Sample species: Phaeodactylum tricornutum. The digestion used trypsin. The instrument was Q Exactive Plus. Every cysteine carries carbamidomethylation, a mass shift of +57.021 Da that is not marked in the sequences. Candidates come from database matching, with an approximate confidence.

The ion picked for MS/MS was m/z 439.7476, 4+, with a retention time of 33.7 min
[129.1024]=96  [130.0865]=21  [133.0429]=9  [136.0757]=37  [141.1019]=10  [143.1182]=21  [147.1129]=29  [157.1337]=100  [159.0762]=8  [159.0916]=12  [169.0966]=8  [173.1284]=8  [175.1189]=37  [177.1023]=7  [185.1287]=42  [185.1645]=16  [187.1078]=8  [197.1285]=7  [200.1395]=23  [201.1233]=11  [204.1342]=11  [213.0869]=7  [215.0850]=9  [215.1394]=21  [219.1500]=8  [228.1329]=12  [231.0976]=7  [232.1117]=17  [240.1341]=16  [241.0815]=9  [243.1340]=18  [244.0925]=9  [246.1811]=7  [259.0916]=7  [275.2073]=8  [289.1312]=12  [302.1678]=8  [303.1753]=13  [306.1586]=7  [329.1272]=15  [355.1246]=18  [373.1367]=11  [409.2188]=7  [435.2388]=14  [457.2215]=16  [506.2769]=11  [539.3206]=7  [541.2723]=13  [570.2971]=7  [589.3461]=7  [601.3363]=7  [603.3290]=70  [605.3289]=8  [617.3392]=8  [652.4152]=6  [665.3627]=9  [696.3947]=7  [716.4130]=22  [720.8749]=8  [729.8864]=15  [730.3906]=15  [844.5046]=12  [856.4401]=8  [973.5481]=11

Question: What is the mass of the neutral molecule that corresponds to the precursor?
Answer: The value is 1754.961 Da, the product of (m/z − 1.00728) and 4.

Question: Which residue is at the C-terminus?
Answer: Residue: lysine (K).

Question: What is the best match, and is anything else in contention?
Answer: IALEENLEKLPACKK
Confidence: near certain

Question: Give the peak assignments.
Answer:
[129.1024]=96 [y1-18]  [130.0865]=21 [y1-17]  [133.0429]=9 [immonium C(cam)]  [136.0757]=37 [unassigned]  [141.1019]=10 [unassigned]  [143.1182]=21 [unassigned]  [147.1129]=29 [y1]  [157.1337]=100 [a2]  [159.0762]=8 [unassigned]  [159.0916]=12 [unassigned]  [169.0966]=8 [unassigned]  [173.1284]=8 [unassigned]  [175.1189]=37 [unassigned]  [177.1023]=7 [unassigned]  [185.1287]=42 [b2]  [185.1645]=16 [unassigned]  [187.1078]=8 [unassigned]  [197.1285]=7 [unassigned]  [200.1395]=23 [unassigned]  [201.1233]=11 [unassigned]  [204.1342]=11 [unassigned]  [213.0869]=7 [unassigned]  [215.0850]=9 [unassigned]  [215.1394]=21 [unassigned]  [219.1500]=8 [unassigned]  [228.1329]=12 [unassigned]  [231.0976]=7 [unassigned]  [232.1117]=17 [unassigned]  [240.1341]=16 [unassigned]  [241.0815]=9 [unassigned]  [243.1340]=18 [unassigned]  [244.0925]=9 [unassigned]  [246.1811]=7 [unassigned]  [259.0916]=7 [unassigned]  [275.2073]=8 [y2]  [289.1312]=12 [unassigned]  [302.1678]=8 [y5^2]  [303.1753]=13 [unassigned]  [306.1586]=7 [unassigned]  [329.1272]=15 [internal PAC]  [355.1246]=18 [internal EEN-18]  [373.1367]=11 [internal EEN]  [409.2188]=7 [unassigned]  [435.2388]=14 [y3]  [457.2215]=16 [internal PACK]  [506.2769]=11 [y4]  [539.3206]=7 [unassigned]  [541.2723]=13 [unassigned]  [570.2971]=7 [unassigned]  [589.3461]=7 [unassigned]  [601.3363]=7 [unassigned]  [603.3290]=70 [y5]  [605.3289]=8 [unassigned]  [617.3392]=8 [b11-17^2]  [652.4152]=6 [unassigned]  [665.3627]=9 [y11^2]  [696.3947]=7 [unassigned]  [716.4130]=22 [y6]  [720.8749]=8 [y12-18^2]  [729.8864]=15 [y12^2]  [730.3906]=15 [y12^2 iso1]  [844.5046]=12 [y7]  [856.4401]=8 [unassigned]  [973.5481]=11 [y8]

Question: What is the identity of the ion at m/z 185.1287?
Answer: m/z 185.1287: b2, the first 2 residues (IA), charge 1+.

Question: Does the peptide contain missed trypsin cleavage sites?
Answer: The enzyme failed to cut after K9 and K14, giving a count of 2.

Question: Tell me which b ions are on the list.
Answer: b2.